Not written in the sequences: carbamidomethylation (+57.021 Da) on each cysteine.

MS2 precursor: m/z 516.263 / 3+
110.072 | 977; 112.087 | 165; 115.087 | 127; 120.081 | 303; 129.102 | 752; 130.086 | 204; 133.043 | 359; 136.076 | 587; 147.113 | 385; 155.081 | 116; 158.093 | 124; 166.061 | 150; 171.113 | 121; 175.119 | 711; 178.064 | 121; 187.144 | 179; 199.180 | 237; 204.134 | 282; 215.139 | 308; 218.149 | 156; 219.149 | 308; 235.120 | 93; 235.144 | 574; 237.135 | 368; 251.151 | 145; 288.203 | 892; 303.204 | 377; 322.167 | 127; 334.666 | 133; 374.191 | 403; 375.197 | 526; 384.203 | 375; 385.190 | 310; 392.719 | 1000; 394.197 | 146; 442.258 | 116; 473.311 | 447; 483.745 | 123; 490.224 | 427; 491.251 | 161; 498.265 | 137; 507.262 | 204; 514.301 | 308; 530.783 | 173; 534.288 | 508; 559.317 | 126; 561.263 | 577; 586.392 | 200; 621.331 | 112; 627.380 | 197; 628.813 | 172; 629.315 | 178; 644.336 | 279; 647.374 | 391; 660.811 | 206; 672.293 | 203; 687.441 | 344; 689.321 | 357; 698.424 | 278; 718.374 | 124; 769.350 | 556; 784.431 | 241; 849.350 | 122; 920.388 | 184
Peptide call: KIGNTLACQADAER
Chance of being right: 90%
Other contenders: -
Chemical formula: C62H107N21O23S; Calculated mass: 1545.7569 Da; Share of listed intensity explained: 23%; Backbone bonds with an ion: 8 of 13; Protein: Acyltransferase (FRAAL0978, Q0RS22)
Matched peaks: 175.12 (y1); 375.20 (y3); 490.22 (y4); 561.26 (y5); 689.32 (y6); 849.35 (y7); 920.39 (y8); 514.30 (b5); 627.38 (b6); 698.42 (b7); 158.09 (y1-NH3); 672.29 (y6-NH3); 112.09 (imm. R-NH3); 133.04 (imm. C(cam))
Likely co-fragmented peptide: VHHPTNTATIGIVGK (3+), giving 147.11 (y1); 204.13 (y2); 237.14 (b2); 303.20 (y3); 374.19 (b3); 473.31 (y5); 586.39 (y6); 687.44 (y7)

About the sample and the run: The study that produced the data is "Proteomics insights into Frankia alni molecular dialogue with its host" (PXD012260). The sample comes from Frankia alni ACN14a. Sample details: strain: ACN14a. The proteins underwent trypsin digestion. The data come from Q Exactive.